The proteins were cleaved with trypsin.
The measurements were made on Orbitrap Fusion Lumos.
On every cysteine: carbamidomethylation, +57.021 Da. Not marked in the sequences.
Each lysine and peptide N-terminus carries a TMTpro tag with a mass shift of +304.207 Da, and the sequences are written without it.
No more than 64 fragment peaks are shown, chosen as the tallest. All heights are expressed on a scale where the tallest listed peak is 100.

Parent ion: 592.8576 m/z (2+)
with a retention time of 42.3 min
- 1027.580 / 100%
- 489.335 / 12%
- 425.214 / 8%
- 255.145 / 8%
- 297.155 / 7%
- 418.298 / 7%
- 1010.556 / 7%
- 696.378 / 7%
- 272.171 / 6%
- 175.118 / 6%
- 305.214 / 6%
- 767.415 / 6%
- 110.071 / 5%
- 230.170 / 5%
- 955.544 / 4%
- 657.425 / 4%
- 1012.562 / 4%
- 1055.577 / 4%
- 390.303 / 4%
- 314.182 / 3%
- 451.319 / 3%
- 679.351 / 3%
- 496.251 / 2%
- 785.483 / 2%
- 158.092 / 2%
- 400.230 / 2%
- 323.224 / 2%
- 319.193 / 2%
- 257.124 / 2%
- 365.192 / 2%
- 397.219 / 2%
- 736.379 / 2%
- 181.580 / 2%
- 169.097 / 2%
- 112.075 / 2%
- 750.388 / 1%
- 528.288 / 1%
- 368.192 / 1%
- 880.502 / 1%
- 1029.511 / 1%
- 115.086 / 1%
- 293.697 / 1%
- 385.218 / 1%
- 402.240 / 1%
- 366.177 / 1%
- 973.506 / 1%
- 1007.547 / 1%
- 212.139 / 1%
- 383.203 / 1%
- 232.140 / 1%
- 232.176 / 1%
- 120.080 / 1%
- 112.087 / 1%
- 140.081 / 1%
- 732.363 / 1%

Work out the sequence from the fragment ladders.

The precursor at m/z 592.8576, charge 2+, has a neutral mass of 1183.701 Da.

y ladder from the C-terminus, baseline water + proton = 19.018:
y1 175.118: +156.100 = R
y2 272.171: +97.053 = P
y3 400.230: +128.059 = Q
y4 528.288: +128.058 = Q
y6 696.378: +168.090 = maybe A + P; order not shown
y7 767.415: +71.037 = A
How far from the last y ion to MH+? 417.29 = L/I with the terminal +304.21

The b ions, taken from the N-terminus, build up from a proton (1.007):
b1 418.298: +417.291 = L/I with the terminal +304.21
b2 489.335: +71.037 = A
b4 657.425: +168.090 = maybe A + P; order not shown
b5 785.483: +128.058 = Q
Going from the last b ion to the whole peptide (MH+ minus water): 381.21 = a stretch of undetermined residues

Result: LA{168.090}QQPR, incomplete where a mass is shown. Leu and Ile weigh the same, so both are written L.

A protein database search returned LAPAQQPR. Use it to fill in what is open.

PA weighs 168.090, for the gap of 168.090.
Calculated mass 1183.700 Da; observed 1183.701 Da.

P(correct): 99%
Annotation:
489.335 → b2+
425.214 → int. PAQQ
255.145 → y2-NH3+
297.155 → int. PAQ
418.298 → b1+
696.378 → y6+
272.171 → y2+
175.118 → y1+
305.214 → tag ion
767.415 → y7+
657.425 → b4+
390.303 → a1+
679.351 → y6-NH3+
785.483 → b5+
158.092 → y1-NH3+
400.230 → y3+
750.388 → y7-NH3+
528.288 → y4+
368.192 → int. APAQ
383.203 → y3-NH3+
112.087 → imm. R-NH3